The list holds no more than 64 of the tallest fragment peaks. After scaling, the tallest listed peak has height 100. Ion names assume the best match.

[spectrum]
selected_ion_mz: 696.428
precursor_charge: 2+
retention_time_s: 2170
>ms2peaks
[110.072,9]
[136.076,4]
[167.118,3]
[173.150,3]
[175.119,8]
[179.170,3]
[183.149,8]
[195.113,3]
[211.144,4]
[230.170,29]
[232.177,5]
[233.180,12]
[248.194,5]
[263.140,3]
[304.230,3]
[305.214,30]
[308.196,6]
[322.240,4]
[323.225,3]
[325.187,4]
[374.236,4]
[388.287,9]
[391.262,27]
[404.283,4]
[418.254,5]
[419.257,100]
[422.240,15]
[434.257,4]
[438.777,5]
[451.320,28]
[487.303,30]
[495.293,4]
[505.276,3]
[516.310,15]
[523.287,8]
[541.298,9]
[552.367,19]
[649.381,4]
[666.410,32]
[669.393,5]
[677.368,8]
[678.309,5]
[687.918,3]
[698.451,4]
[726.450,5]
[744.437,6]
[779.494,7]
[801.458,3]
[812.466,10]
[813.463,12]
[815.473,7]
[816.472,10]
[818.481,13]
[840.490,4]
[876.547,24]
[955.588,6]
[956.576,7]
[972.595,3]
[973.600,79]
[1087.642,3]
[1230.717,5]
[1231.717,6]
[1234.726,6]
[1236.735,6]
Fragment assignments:
167.118: internal PP-CO
183.149: internal PI-CO
195.113: internal PP
211.144: internal PI
305.214: whole tag
308.196: internal PPI
325.187: internal PIN
391.262: a1
419.257: b1
422.240: internal PPIN
438.777: y5^2
451.320: y1
487.303: y6^2
516.310: b2
523.287: internal PPINT
552.367: y2
649.381: y3-NH3
666.410: y3
687.918: precursor-NH3^2
698.451: a4
726.450: b4
779.494: y4
840.490: b5
876.547: y5
955.588: y6-H2O
956.576: y6-NH3
973.600: y6
Candidates, best first:
1) [TMTpro]-NPPINTK[TMTpro]: 0.99
Elemental formula: C50[13C]14H108N12[15N]4O17
Explained intensity: 66%
Bonds covered: 6 of 6
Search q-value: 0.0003
Source protein: Actin-related protein 2/3 complex subunit 5 (ARPC5, O15511)
Species: Homo sapiens
Order taken from the database: none

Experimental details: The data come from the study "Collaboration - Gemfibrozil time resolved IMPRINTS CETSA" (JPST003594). In terms of species, the sample is from Homo sapiens. Conditions of this sample: strain: PC3; fraction: 12. The sample was digested using trypsin. Acquired on Q Exactive with HCD.